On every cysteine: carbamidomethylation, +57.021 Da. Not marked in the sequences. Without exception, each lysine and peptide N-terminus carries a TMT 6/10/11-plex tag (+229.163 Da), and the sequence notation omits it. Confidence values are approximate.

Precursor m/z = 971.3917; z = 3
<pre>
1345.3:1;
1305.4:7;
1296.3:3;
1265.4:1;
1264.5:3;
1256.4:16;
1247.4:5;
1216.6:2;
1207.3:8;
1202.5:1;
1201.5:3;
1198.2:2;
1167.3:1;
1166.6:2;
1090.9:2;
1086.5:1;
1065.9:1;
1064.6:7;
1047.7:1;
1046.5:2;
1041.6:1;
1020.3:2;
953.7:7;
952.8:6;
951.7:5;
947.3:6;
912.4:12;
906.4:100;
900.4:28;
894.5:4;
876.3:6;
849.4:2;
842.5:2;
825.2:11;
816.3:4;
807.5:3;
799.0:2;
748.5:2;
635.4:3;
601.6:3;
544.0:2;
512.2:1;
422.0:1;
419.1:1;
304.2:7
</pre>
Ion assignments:
| m/z | ion |
|---|---|
| 304.2 | y2 +ER |
| 635.4 | y5 +SED |
| 849.4 | y7 +TL |
| 1064.6 | y9 +SQ |
| 1201.5 | y10 +H |
| 601.6 | y10^2 |
| 825.2 | b5 |
| 1247.4 | b19^2 |
| 1305.4 | b20^2 +D |
| 842.5 | b6-H3PO4 |
| 1166.6 | b8-H2O |
| 544.0 | b8-H3PO4^2 |
| 876.3 | b13-H3PO4^2 |
| 1256.4 | b20-H3PO4^2 |
| 912.4 | a6 |
| 1202.5 | y10+i |
Best candidate: RGS[Phospho]QSDEDS[Phospho]CSLHSQTLSEDER
Posterior probability: 0.30
Other contenders: RGS[Phospho]QSDEDSCS[Phospho]LHSQTLSEDER, 0.30; RGSQS[Phospho]DEDS[Phospho]CSLHSQTLSEDER, 0.15; RGSQS[Phospho]DEDSCS[Phospho]LHSQTLSEDER, 0.15
Protein match: BLOC-2 complex member HPS5 (HPS5, Q9UPZ3) | Position in protein: 459-480 | Neutral mass: 2911.153 Da

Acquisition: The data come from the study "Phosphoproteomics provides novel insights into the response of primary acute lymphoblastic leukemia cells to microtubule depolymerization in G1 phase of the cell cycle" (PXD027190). Sample origin: Homo sapiens. Digested with trypsin. The instrument in this experiment was Orbitrap Fusion Lumos. Fragment masses are of low resolution, good to about 0.5 m/z.